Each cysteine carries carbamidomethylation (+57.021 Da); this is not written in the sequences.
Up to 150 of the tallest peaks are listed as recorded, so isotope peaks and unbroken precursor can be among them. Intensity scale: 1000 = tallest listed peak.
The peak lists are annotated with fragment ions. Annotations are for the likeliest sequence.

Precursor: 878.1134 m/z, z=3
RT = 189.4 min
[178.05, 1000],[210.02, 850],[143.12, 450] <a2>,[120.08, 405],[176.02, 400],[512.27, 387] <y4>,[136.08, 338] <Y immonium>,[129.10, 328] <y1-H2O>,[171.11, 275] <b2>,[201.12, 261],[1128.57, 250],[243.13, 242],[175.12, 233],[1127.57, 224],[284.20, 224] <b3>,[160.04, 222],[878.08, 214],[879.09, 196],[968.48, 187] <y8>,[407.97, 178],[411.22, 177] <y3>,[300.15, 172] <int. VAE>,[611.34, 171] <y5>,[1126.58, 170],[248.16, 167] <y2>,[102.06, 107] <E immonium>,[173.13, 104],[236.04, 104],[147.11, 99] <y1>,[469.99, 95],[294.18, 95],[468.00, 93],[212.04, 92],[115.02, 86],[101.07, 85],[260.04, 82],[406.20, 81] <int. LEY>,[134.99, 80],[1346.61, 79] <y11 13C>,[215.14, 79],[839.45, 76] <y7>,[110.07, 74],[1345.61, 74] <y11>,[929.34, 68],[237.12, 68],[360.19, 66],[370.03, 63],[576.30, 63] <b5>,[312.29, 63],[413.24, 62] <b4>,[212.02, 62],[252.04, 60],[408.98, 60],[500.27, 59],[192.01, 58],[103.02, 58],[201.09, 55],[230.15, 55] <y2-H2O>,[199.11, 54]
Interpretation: GILEYLTVAEVVETM(+15.99)EDLVTYTK
Match probability: 0.99
Mods: oxidation on M15
Calculated monoisotopic mass: 2631.3241 Da
Precursor error: -2.2 ppm
Neutral mass: 2631.318 Da
Residues whose order the peaks leave open: G1-I2, L6-V12, E13-M15, D17-L18

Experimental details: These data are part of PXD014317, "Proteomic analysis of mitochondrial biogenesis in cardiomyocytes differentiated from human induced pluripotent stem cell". The study's record names Homo sapiens and Mus musculus. Sample conditions: material: heart; time: neonatal (postnatal day 1); extract: mitochondria-enriched protein extract. The protease used was trypsin. The spectra were recorded on Q Exactive.